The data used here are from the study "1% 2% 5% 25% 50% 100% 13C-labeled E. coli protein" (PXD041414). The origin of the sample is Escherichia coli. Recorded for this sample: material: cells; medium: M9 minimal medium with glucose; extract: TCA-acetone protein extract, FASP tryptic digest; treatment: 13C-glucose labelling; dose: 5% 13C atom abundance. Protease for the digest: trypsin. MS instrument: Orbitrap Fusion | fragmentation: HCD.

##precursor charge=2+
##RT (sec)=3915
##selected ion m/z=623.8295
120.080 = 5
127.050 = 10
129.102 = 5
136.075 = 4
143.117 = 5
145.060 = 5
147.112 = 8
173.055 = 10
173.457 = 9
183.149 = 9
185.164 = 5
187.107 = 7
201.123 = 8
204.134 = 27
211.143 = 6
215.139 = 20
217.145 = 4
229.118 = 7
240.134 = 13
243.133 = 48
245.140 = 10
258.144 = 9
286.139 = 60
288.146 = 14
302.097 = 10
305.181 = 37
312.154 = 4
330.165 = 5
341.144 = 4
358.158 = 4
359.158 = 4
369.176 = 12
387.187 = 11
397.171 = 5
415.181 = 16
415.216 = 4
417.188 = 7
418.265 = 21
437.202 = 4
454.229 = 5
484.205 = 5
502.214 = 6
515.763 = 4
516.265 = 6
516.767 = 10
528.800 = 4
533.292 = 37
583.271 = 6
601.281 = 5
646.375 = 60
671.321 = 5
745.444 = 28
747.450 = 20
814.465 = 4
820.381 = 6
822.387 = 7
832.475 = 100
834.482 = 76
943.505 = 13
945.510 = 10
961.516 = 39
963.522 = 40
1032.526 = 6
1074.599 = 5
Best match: GDLESVLDLTGK - very high
Monoisotopic mass: 1245.6452 Da
Precursor error: -0.6 ppm
Share of listed intensity explained: 66%
Cleavages seen: 10 of 11
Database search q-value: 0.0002
From protein: Phenylalanine--tRNA ligase beta subunit (pheT, Q8XE32)
Precursor neutral mass: 1245.644 Da
Order not shown by the fragments: G1-D2
Labelled peaks:
- 832.475: y8
- 286.139: b3
- 646.375: y6
- 243.133: internal-LE
- 961.516: y9
- 305.181: y3
- 533.292: y5
- 745.444: y7
- 204.134: y2
- 418.265: y4
- 215.139: internal-LT
- 415.181: b4
- 943.505: y9-H2O
- 387.187: a4
- 173.055: b2
- 258.144: a3
- 147.112: y1
- 201.123: internal-DL-CO
- 229.118: internal-DL
- 187.107: y2-NH3
- 583.271: b6-H2O
- 516.265: y5-NH3
- 502.214: b5
- 145.060: a2
- 330.165: internal-LES
- 601.281: b6
- 397.171: b4-H2O
- 484.205: b5-H2O
- 1074.599: y10
- 129.102: y1-H2O
- 814.465: y8-H2O
- 415.216: internal-SVLD
- 312.154: internal-LES-H2O
- 528.800: y10-H2O^2+
- 358.158: internal-DLE